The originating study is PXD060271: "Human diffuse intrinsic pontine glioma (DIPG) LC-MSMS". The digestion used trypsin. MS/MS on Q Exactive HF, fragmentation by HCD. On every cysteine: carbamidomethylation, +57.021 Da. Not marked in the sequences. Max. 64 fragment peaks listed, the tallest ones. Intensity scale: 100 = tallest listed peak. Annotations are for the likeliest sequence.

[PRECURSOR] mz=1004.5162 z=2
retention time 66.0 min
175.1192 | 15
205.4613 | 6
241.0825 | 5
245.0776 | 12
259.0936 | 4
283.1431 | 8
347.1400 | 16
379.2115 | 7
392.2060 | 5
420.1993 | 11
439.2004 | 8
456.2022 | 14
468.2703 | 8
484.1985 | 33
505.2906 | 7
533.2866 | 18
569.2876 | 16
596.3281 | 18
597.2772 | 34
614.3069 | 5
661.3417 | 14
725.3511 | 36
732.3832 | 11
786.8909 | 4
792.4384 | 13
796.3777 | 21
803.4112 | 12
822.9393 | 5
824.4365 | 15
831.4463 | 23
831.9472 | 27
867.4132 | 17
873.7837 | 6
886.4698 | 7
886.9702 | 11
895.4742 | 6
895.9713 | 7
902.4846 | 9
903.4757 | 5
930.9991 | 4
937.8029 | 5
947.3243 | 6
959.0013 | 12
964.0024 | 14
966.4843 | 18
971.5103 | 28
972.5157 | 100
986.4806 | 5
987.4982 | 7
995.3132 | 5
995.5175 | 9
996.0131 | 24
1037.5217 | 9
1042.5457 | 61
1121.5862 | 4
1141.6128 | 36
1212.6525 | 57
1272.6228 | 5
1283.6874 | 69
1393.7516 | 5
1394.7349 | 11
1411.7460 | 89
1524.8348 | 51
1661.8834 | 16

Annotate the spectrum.
175.1192 -> y1, 468.2703 -> y4, 596.3281 -> y5, 824.4365 -> y7, 971.5103 -> y8, 1042.5457 -> y9, 1141.6128 -> y10, 1212.6525 -> y11, 1283.6874 -> y12, 1411.7460 -> y13, 1524.8348 -> y14, 1661.8834 -> y15, 831.4463 -> y15++, 895.4742 -> y16++, 930.9991 -> y17++, 347.1400 -> b3, 484.1985 -> b4, 597.2772 -> b5, 725.3511 -> b6, 796.3777 -> b7, 867.4132 -> b8, 966.4843 -> b9, 1037.5217 -> b10, 1393.7516 -> y13-H2O, 1394.7349 -> y13-NH3, 822.9393 -> y15-NH3++, 886.4698 -> y16-H2O++, 886.9702 -> y16-NH3++, 283.1431 -> b3-CH4SO, 420.1993 -> b4-CH4SO, 533.2866 -> b5-CH4SO, 661.3417 -> b6-CH4SO, 732.3832 -> b7-CH4SO, 902.4846 -> b9-CH4SO, 456.2022 -> a4, 569.2876 -> a5, 972.5157 -> prec-CH4SO++, 995.5175 -> prec-H2O++, 996.0131 -> prec-NH3++, 379.2115 -> int QHL, 831.9472 -> y15++ isotope, 895.9713 -> y16++ isotope

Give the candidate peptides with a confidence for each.
1) M(+15.99)AQHLQAAVAFVEQGHVR: 99%

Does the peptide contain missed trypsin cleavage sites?
Count: 0.

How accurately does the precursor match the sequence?
Compared with the calculated m/z (1004.5127), the error amounts to +3.5 ppm.